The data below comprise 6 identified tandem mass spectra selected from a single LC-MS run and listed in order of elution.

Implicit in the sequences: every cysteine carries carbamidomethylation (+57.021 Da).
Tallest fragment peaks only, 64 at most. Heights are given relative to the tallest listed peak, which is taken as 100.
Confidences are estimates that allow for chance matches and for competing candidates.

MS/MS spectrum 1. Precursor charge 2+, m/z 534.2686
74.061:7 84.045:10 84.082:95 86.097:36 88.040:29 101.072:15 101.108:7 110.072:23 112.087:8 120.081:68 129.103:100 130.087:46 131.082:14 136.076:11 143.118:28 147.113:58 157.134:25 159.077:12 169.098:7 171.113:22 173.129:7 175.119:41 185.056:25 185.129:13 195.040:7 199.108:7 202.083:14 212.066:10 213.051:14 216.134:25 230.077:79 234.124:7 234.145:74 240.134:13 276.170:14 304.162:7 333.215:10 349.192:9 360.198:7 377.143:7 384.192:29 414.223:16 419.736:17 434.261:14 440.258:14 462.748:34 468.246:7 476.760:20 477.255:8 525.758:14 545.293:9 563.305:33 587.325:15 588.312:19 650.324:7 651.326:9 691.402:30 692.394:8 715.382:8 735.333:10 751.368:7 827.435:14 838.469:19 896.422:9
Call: DNFKETVSK (confidence 0.90)
Precursor error: -6.4 ppm
Bonds covered: 8 of 8
Source protein: Thioredoxin (trx, Q1CXA8)
Residues: 9-17
Observed mass: 1066.523 Da
Stretches of unproven order: none
Labelled peaks: {"immonium T": 74.061, "immonium E-H2O": 84.045, "immonium K-NH3": 84.082, "a1": 88.040, "immonium K": 101.108, "immonium F": 120.081, "y1-H2O": 129.103, "y1-NH3": 130.087, "y1": 147.113, "a2": 202.083, "b2-H2O": 212.066, "b2-NH3": 213.051, "y2-H2O": 216.134, "b2": 230.077, "y2": 234.145, "int. FK": 276.170, "y3": 333.215, "b3": 377.143, "y7++": 419.736, "y4": 434.261, "y8-NH3++": 468.246, "y8++": 476.760, "p-NH3++": 525.758, "y5-H2O": 545.293, "y5": 563.305, "y6": 691.402, "b6": 735.333, "y7": 838.469}

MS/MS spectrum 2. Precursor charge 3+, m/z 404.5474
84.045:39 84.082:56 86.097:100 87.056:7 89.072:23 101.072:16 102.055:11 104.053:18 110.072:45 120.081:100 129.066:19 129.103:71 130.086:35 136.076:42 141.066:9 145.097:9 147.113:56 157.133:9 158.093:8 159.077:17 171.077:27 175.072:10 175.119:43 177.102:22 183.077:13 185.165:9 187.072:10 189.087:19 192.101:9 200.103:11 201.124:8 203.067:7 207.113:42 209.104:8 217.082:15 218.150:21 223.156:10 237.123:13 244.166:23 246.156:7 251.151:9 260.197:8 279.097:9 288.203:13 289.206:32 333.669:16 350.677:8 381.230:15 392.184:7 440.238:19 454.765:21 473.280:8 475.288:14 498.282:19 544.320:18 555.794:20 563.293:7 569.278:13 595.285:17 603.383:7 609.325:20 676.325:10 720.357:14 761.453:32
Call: TDSFGTKSQLK (confidence 0.99)
Precursor error: +0.8 ppm
Bonds covered: 8 of 10
Source protein: Aconitate hydratase (acnA, Q1DCK3)
Residues: 2-12
Observed mass: 1210.620 Da
Stretches of unproven order: G5-T6, S8-Q9
Labelled peaks: {"immonium Q-NH3": 84.045, "immonium K-NH3": 84.082, "immonium L/I": 86.097, "immonium Q": 101.072, "immonium F": 120.081, "y1-H2O": 129.103, "y1-NH3": 130.086, "y1": 147.113, "a2": 189.087, "b2": 217.082, "y2": 260.197, "y7++": 381.230, "y8++": 454.765, "y4": 475.288, "y9++": 498.282, "y10++": 555.794, "y5": 603.383, "y7": 761.453}

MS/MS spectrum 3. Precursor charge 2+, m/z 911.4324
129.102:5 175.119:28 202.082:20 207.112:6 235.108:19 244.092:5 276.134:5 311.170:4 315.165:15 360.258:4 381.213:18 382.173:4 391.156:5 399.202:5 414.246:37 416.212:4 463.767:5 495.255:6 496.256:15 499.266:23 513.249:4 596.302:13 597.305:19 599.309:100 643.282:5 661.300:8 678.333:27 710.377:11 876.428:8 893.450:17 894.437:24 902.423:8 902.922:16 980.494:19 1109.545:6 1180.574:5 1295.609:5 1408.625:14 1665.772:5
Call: AYFQDAEGGQGQRPAAR (confidence 0.90)
Precursor error: -2.8 ppm
Bonds covered: 6 of 16
Source protein: Phenylalanine--tRNA ligase beta subunit (pheT, Q1D6D9)
Residues: 588-604
Observed mass: 1820.850 Da
Stretches of unproven order: A1-Y2, Q4-D5, A6-E7, G8-R13, P14-A16
Labelled peaks: {"y1": 175.119, "a2": 207.112, "b2": 235.108, "int. QD": 244.092, "int. FQ": 276.134, "b3": 382.173, "y4": 414.246, "y10++": 499.266, "y12++": 599.309, "p-H2O++": 902.423, "p-NH3++": 902.922, "y10-NH3": 980.494, "y11-NH3": 1109.545, "y12-NH3": 1180.574, "y13-NH3": 1295.609, "b13": 1408.625}

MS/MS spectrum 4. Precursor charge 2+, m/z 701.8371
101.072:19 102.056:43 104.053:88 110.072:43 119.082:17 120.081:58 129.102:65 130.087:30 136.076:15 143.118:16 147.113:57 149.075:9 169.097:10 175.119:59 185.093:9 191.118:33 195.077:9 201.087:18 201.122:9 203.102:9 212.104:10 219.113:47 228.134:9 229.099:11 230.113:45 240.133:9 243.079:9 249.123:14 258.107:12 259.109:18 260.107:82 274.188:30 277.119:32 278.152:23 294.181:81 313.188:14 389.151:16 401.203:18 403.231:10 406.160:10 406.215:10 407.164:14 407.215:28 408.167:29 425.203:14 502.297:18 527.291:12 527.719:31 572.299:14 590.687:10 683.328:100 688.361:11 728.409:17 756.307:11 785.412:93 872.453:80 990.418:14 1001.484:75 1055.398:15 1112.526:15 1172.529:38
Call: AAMQESPADVEVR (confidence 0.99)
Precursor error: +2.7 ppm
Bonds covered: 8 of 12
Source protein: TPR domain protein (MXAN_4639, Q1D3G8)
Residues: 385-397
Observed mass: 1401.660 Da
Stretches of unproven order: A1-Q4, A8-D9
Labelled peaks: {"immonium Q": 101.072, "immonium E": 102.056, "immonium M": 104.053, "y1": 175.119, "y2": 274.188, "int. MQE": 389.151, "y3": 403.231, "y4": 502.297, "y6": 688.361, "y7": 785.412, "y8": 872.453, "y9": 1001.484, "y10-NH3": 1112.526}

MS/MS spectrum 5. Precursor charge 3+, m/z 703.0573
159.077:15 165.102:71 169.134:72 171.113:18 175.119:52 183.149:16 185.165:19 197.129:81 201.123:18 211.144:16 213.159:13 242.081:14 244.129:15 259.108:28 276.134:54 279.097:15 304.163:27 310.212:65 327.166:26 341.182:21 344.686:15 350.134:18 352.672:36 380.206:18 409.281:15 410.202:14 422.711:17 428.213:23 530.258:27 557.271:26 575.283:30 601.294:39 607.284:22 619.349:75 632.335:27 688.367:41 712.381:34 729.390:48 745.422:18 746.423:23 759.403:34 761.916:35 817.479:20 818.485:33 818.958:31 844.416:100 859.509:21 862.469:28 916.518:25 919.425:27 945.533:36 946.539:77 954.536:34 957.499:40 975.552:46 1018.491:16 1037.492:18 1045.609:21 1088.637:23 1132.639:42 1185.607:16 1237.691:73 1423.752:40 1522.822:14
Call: FQPVLVGEPSVHDTISILR (confidence 0.90)
Precursor error: +1.3 ppm
Bonds covered: 7 of 18
Source protein: Chaperone protein ClpB (clpB, A0A7Y4IJ11)
Residues: 332-350
Observed mass: 2106.150 Da
Stretches of unproven order: F1-Q2, P3-L5, G7-E8, P9-V11, D13-L18
Labelled peaks: {"y1": 175.119, "b2-NH3": 259.108, "b2": 276.134, "int. PVL": 310.212, "int. PVLV": 409.281, "y11++": 619.349, "y13++": 712.381, "y14++": 761.916, "y7": 817.479, "y17++": 916.518, "y8": 954.536, "y11": 1237.691, "y13": 1423.752, "y14": 1522.822}

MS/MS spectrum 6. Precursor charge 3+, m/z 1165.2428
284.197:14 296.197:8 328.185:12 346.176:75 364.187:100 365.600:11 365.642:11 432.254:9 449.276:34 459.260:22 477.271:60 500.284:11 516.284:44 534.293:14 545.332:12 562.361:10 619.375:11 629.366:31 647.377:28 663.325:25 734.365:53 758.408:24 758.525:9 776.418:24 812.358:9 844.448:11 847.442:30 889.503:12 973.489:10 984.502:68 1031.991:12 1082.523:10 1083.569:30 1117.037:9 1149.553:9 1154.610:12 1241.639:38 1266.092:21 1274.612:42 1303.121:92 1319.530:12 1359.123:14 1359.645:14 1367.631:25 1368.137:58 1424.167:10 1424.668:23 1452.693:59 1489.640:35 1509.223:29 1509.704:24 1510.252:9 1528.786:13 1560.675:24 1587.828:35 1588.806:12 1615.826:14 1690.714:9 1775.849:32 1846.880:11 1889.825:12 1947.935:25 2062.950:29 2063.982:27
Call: LSYLLGLEGPSMAVDTACSSSLSAVHLACQSLR (confidence 0.99)
Precursor error: +0.4 ppm
Bonds covered: 21 of 32
Source protein: Polyketide synthase type I (MXAN_4300, Q1D4E8)
Residues: 192-224
Observed mass: 3492.707 Da
Stretches of unproven order: L1-Y3, P10-M12, A13-V14, S20-L22, C29-R33
Labelled peaks: {"int. LLG": 284.197, "b3-H2O": 346.176, "b3": 364.187, "a4": 449.276, "b4-H2O": 459.260, "b4": 477.271, "b6-H2O": 629.366, "b6": 647.377, "y5": 663.325, "y6": 734.365, "y7": 847.442, "b8": 889.503, "y8": 984.502, "y19++": 1031.991, "y9": 1083.569, "y21++": 1117.037, "y10": 1154.610, "y11": 1241.639, "y24-NH3++": 1266.092, "y24++": 1274.612, "y25++": 1303.121, "y26-NH3++": 1359.123, "y26++": 1367.631, "y26++ M+1": 1368.137, "y27++": 1424.167, "y27++ M+1": 1424.668, "y28++": 1452.693, "y29++": 1509.223, "y14": 1528.786, "y15": 1615.826, "y16": 1775.849, "y17": 1846.880, "y18": 1947.935, "y19": 2062.950}

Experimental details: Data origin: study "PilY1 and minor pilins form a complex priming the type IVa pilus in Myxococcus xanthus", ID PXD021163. Taxonomy: Myxococcus xanthus DK 1622. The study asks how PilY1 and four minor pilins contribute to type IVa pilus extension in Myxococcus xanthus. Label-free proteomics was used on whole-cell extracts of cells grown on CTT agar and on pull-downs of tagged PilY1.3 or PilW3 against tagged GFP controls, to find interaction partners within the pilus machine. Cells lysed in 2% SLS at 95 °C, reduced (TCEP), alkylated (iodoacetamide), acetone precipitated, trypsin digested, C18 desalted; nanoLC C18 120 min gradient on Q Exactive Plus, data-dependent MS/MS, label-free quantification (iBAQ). Sample details: strain: DK1622 derivative. Peptides were produced with trypsin as the protease.